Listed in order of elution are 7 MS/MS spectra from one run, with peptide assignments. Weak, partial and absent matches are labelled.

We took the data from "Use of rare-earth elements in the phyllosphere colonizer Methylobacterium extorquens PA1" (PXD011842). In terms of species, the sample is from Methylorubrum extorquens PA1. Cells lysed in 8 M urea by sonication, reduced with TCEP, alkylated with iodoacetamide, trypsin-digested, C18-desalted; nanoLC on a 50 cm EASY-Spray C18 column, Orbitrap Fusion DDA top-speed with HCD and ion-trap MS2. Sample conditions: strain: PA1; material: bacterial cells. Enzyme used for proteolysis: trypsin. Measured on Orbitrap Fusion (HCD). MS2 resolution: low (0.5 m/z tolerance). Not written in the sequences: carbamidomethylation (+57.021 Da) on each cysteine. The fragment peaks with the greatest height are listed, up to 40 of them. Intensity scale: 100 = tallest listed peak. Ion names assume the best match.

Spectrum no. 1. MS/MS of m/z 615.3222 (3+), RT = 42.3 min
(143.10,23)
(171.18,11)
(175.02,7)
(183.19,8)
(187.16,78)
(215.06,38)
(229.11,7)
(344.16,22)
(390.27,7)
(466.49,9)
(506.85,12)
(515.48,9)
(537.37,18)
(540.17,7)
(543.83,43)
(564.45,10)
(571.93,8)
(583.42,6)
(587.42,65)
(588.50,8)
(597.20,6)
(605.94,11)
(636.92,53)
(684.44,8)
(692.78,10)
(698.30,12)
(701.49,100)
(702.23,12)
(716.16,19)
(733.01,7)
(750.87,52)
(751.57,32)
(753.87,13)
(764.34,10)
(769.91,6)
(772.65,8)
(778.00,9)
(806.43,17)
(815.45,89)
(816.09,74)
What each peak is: 701.49: y14++ | 815.45: b8 or y16++ | 187.16: a2 | 587.42: y12++ | 636.92: y13++ | 750.87: y15++ | 543.83: y11++ | 215.06: b2 | 344.16: b3 | 806.43: y16-H2O++ | 515.48: y10++ | 175.02: y1 | 769.91: b16-H2O++
Proposed peptide: TLEVEVSGPGSGRESALR, 99%
Explained intensity: 61%; Backbone bonds with an ion: 8 of 17; Protein match: Small ribosomal subunit protein uS11 (rpsK, A9W4R7)

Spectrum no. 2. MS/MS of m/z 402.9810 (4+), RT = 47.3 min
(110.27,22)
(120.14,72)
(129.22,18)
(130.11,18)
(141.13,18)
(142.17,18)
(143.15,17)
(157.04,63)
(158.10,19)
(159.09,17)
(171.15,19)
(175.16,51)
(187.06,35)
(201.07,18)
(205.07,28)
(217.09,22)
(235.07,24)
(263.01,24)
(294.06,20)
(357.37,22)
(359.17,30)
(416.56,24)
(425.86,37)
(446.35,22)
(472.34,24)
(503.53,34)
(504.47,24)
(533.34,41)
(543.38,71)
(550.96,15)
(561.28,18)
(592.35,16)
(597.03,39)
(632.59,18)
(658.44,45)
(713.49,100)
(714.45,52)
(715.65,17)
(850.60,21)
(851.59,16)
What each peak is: nothing assigned
Proposed peptide: unidentified

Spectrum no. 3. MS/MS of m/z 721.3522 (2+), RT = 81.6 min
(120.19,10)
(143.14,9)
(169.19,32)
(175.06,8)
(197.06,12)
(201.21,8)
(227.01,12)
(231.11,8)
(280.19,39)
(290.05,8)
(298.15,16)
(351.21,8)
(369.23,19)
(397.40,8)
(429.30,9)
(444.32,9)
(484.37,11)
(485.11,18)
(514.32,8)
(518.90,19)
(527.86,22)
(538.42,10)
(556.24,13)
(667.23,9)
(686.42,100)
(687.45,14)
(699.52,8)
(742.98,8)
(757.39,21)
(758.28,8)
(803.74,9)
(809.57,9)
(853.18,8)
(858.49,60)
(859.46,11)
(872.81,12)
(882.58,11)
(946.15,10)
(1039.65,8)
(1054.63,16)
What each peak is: 686.42: y6 | 858.49: y8 | 527.86: y10++ | 757.39: y7 | 518.90: y10-H2O++ | 485.11: b4 | 1054.63: y10 | 687.45: y6 13C | 556.24: a5 | 859.46: y8 13C | 120.19: immonium F | 514.32: y4-H2O | 758.28: y7 13C | 175.06: y1 | 231.11: a2 | 290.05: y2
Proposed peptide: [Gln->pyro-Glu]-QFEPVTAPGLEDR, 99%
Explained intensity: 54%; Backbone bonds with an ion: 7 of 12

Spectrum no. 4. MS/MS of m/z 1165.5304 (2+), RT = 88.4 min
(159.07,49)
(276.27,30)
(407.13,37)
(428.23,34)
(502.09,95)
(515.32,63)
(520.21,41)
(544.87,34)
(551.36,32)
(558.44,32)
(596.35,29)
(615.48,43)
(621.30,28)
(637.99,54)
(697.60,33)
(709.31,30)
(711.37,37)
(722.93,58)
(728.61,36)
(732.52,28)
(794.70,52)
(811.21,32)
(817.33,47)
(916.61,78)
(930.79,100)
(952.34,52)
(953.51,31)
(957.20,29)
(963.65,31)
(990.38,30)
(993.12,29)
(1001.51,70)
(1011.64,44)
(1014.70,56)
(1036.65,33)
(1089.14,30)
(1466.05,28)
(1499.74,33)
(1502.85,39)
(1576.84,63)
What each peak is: 930.79: y8 | 1001.51: y9 | 1576.84: y14 | 159.07: immonium W | 520.21: b4 | 276.27: y2
Proposed peptide: EFWGYAPDEAYAPEELVSEK, 80% or another sequence or form, 20%

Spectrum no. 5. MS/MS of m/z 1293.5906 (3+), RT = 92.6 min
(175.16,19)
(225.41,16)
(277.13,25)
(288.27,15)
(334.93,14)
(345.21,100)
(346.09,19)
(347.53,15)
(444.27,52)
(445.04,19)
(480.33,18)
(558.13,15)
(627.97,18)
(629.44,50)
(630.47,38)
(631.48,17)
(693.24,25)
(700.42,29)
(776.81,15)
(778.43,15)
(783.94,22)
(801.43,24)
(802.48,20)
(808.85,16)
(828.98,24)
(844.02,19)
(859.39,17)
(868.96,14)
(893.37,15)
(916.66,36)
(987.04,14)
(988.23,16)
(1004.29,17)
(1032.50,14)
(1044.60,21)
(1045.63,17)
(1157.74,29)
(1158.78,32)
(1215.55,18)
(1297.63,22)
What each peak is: 345.21: y3 | 444.27: y4 | 629.44: y6 | 916.66: y9 | 1157.74: y11 | 700.42: y7 | 693.24: b6 | 801.43: y8 | 1044.60: y10 | 175.16: y1 | 1045.63: y10 13C | 288.27: y2 | 893.37: b8 | 778.43: a7
Proposed peptide: GVMELYISDHPLDCLTCAANGDCELQDTAGQVGLR, 90%
Explained intensity: 48%; Backbone bonds with an ion: 12 of 34; Protein match: Formate dehydrogenase subunit alpha (BK022_05315, A0A1S1P3A3)

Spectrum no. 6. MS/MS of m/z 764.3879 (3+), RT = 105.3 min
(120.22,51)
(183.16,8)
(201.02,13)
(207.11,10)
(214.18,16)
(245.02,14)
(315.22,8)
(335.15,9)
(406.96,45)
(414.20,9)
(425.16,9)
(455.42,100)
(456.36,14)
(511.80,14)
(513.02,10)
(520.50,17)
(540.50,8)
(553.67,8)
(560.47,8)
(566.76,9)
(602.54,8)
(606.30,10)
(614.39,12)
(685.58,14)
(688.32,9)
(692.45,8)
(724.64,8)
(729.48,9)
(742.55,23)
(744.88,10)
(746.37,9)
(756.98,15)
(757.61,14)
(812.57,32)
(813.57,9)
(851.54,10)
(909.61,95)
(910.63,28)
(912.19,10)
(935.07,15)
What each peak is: 455.42: y8++ | 909.61: y8 | 120.22: immonium F | 406.96: y7++ | 812.57: y7 | 910.63: y8 13C | 207.11: a2 | 744.88: y13++ | 335.15: a3 | 688.32: b6-NH3 | 813.57: y7 13C | 602.54: y5 | 553.67: b10-NH3++
Proposed peptide: SFQPMNVNFGLFPPLAQMPR, 60% or another sequence or form, 40%

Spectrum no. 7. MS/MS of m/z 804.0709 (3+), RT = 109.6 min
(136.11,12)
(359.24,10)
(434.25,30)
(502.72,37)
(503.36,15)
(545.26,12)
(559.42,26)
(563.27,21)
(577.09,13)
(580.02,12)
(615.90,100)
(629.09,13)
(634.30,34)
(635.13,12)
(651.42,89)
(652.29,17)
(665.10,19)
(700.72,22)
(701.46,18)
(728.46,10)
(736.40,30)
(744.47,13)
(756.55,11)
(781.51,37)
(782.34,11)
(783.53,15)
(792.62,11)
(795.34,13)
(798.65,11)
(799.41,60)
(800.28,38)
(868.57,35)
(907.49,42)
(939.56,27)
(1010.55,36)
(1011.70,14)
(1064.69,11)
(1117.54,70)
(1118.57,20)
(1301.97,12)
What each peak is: 615.90: b11++ | 651.42: b12++ | 1117.54: b10 | 907.49: b8 | 781.51: y7 | 1010.55: y10 | 868.57: y8 | 634.30: y6 | 434.25: y4 | 736.40: b14++ | 939.56: y9 | 559.42: b10++ | 700.72: b13++ | 563.27: y5 | 1011.70: y10 13C | 744.47: b7 | 136.11: immonium Y | 545.26: y5-H2O | 635.13: y6 13C | 782.34: y7 13C | 359.24: y3-H2O or a4
Proposed peptide: APSMIDEYPILAVAASFAEGTTR, 98%
Explained intensity: 66%; Backbone bonds with an ion: 12 of 22; Protein match: 3-phosphoshikimate 1-carboxyvinyltransferase (aroA, B7KZL6)